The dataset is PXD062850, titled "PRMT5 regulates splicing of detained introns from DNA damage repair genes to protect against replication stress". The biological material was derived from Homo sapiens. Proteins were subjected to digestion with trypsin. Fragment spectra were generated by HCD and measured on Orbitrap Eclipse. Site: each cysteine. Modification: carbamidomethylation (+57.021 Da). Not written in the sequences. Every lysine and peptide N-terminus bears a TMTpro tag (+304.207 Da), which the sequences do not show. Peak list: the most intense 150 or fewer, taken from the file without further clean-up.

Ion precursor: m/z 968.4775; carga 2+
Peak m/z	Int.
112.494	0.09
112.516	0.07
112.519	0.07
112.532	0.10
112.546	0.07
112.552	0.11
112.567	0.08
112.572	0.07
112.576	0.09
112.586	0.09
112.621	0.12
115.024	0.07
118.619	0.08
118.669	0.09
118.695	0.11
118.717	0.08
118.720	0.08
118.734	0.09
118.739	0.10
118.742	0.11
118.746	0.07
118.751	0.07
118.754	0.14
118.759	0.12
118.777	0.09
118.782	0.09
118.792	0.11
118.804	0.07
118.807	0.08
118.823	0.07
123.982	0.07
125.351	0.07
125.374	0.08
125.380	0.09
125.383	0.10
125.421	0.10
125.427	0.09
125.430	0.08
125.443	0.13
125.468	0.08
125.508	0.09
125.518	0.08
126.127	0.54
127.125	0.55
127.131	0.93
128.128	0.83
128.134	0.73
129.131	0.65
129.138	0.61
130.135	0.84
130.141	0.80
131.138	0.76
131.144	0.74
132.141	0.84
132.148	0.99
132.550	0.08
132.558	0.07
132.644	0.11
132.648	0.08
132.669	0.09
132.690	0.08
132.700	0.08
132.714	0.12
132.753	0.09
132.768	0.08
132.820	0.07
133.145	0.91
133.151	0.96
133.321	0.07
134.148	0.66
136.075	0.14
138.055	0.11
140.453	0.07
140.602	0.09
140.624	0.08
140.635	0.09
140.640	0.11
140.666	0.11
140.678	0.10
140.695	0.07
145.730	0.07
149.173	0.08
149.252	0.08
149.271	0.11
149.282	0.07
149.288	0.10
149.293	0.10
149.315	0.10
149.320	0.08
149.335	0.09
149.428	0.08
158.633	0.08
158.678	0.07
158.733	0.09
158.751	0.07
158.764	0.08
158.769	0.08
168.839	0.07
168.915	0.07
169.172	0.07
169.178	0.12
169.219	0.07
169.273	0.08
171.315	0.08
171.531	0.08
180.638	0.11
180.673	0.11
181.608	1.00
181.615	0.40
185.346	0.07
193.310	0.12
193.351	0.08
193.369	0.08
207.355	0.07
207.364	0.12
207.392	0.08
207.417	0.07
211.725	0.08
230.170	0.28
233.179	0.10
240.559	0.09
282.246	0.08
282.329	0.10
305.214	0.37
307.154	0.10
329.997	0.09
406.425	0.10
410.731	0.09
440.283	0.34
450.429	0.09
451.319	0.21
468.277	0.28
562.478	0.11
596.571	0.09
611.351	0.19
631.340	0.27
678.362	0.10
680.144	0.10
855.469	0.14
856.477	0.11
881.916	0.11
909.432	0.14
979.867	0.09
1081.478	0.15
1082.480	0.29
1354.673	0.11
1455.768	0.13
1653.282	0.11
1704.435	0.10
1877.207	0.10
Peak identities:
132.148,reporter
133.151,reporter
127.131,reporter
133.145,reporter
132.141,reporter
130.135,reporter
128.128,reporter
130.141,reporter
131.138,reporter
131.144,reporter
128.134,reporter
134.148,reporter
129.131,reporter
129.138,reporter
127.125,reporter
126.127,reporter
305.214,tag ion
440.283,a1
468.277,b1
631.340,b2
451.319,y1
611.351,y2
1081.478,b6
855.469,y4
909.432,b4
136.075,Imm-Y
856.477,y4 M+1
Rank 1: YYYDGDMICK (very likely)
Mass error: +0.0 ppm
Matched intensity: 54%
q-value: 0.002
Protein: GA-binding protein alpha chain (GABPA, Q06546)
Location: 380-389
Protein's organism: Homo sapiens
Measured neutral mass: 1934.940 Da
Order taken from the database: Y3-D4, G5-D6, M7-I8